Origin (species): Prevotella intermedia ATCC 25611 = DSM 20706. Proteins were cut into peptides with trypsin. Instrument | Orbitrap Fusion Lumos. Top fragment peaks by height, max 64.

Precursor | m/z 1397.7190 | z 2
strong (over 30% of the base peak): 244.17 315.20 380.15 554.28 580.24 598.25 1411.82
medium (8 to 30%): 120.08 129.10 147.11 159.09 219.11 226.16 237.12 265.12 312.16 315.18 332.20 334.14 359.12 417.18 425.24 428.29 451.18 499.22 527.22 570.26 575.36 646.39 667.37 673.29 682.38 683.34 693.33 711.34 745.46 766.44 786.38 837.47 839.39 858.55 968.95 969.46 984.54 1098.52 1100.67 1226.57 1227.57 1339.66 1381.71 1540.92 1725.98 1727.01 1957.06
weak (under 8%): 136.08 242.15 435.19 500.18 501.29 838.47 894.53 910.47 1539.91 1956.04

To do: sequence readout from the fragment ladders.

The neutral mass calculated from the precursor m/z 1397.7190 and charge 2+ is 2793.423 Da.

From a start of water plus a proton (19.018), the y ions read from the C-terminal end:
y1 147.11: +128.09 = K
y2 244.17: +97.06 = P
y3 315.20: +71.03 = A
y4 428.29: +113.09 = L/I
y5 575.36: +147.07 = F
y6 646.39: +71.03 = A
y7 745.46: +99.07 = V
y8 858.55: +113.09 = L/I
y10 1100.67: +242.12 = a gap that may be E + L/I, or K + N, or N + Q (this step gives no order)
y ion 1411.82: +311.15 = residues left unassigned
y ion 1539.91: +128.09 = K
y ion 1725.98: +186.07 = W
y ion 1956.04: +230.06 = possibly D + D
Whole peptide (MH+) minus the last y ion: 838.39 = residues left unassigned

We read the b series from the N-terminus, starting from a proton (1.007):
b2 265.12: +264.11 = a gap that may be T + Y (this step gives no order)
b3 380.15: +115.03 = D
b4 527.22: +147.07 = F
b5 598.25: +71.03 = A
b6 711.34: +113.09 = L/I
b7 839.39: +128.05 = Q

The steps fix (264.11 Da)DFALQ(230.06 Da)WK(311.15 Da)(242.12 Da)LVAFLAPK, where a mass stands for residues that they leave open. L stands for leucine or isoleucine, which have the same mass.

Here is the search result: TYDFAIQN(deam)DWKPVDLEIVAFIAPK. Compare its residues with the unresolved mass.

264.11 Da is TY, whose residues add up to 264.111.
230.06 Da is N(deam)D, whose residues add up to 230.054.
311.15 Da is PVD, whose residues add up to 311.148.
242.12 Da is LE, whose residues add up to 242.127.
Calculated mass 2793.427 Da; observed 2793.423 Da.

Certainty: probable
Marked peaks:
120.08	F immonium
129.10	y(1)-H2O
136.08	Y immonium
147.11	y(1)
159.09	W immonium
219.11	internal FA
226.16	y(2)-H2O
237.12	a(2)
242.15	internal IQ
244.17	y(2)
265.12	b(2)
312.16	internal PVD
315.18	internal WK
315.20	y(3)
332.20	internal FAI
334.14	internal DFA
359.12	internal QN(deam)D
380.15	b(3)
425.24	internal PVDL
428.29	y(4)
499.22	a(4)
527.22	b(4)
554.28	internal PVDLE
570.26	a(5)
575.36	y(5)
580.24	b(5)-H2O
598.25	b(5)
646.39	y(6)
667.37	internal PVDLEI
683.34	a(6)
693.33	b(6)-H2O
711.34	b(6)
745.46	y(7)
839.39	b(7)
858.55	y(8)
968.95	b(16)²⁺
969.46	b(16)²⁺ isotope
1100.67	y(10)
1411.82	y(13)
1539.91	y(14)
1540.92	y(14) isotope
1725.98	y(15)
1956.04	y(17)
1957.06	y(17) isotope